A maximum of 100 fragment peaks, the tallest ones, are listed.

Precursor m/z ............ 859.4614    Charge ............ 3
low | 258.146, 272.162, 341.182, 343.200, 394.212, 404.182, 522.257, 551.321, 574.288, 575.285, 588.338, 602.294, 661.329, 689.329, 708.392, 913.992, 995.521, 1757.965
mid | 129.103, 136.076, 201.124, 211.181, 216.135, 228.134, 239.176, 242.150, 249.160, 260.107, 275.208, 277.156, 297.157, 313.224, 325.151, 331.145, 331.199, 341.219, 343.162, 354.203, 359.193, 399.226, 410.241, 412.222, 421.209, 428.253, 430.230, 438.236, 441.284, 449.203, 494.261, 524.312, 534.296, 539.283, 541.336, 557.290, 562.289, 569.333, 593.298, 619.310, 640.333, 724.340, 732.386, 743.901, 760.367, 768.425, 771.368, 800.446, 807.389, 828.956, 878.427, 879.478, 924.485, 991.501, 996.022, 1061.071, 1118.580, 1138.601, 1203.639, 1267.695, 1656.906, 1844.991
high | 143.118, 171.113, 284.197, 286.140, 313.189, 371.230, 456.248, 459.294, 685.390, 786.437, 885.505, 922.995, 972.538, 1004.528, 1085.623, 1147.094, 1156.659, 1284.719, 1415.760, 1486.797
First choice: GIIGDIYSTGLAMQALSVTPEPSKK [near certain]
PTMs: none
Molecular formula: C114H190N28O37S
Theoretical neutral mass: 2575.3567 Da
Error: +2.2 ppm
Species: Homo sapiens
Order not fixed by the main ion series: G1-I2, P22-S23
Fragment assignments:
* 129.103 = y1-H2O
* 136.076 = imm Y
* 143.118 = a2
* 171.113 = b2
* 201.124 = internal-LS
* 216.135 = internal-SK
* 242.150 = internal-GLA
* 249.160 = internal-IY-CO
* 260.107 = internal-MQ
* 272.162 = internal-TGL
* 275.208 = y2
* 277.156 = internal-IY
* 284.197 = b3
* 286.140 = internal-IGD
* 313.189 = internal-QAL
* 313.224 = a4
* 331.145 = internal-AMQ
* 341.219 = b4
* 343.200 = y6++
* 359.193 = internal-STGL
* 371.230 = internal-ALSV
* 399.226 = internal-IIGD
* 428.253 = a5
* 438.236 = b5-H2O
* 441.284 = y4-H2O
* 449.203 = internal-GDIY
* 456.248 = b5
* 459.294 = y4
* 539.283 = internal-PEPSK
* 541.336 = a6
* 551.321 = b6-H2O
* 569.333 = b6
* 588.338 = y5
* 685.390 = y6
* 743.901 = y14++
* 768.425 = y7-H2O
* 786.437 = y7
* 800.446 = y15++
* 828.956 = y16++
* 879.478 = y17++
* 885.505 = y8
* 913.992 = y18-H2O++
* 922.995 = y18++
* 972.538 = y9
* 995.521 = y19-H2O++
* 996.022 = y19-NH3++
* 1004.528 = y19++
* 1061.071 = y20++
* 1085.623 = y10
* 1118.580 = y21++
* 1147.094 = y22++
* 1156.659 = y11
* 1203.639 = y23++
* 1267.695 = y12-NH3
* 1284.719 = y12
* 1415.760 = y13
* 1486.797 = y14
* 1656.906 = y16
* 1757.965 = y17
* 1844.991 = y18

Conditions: Origin (species): Homo sapiens. Ion dissociation was performed by HCD.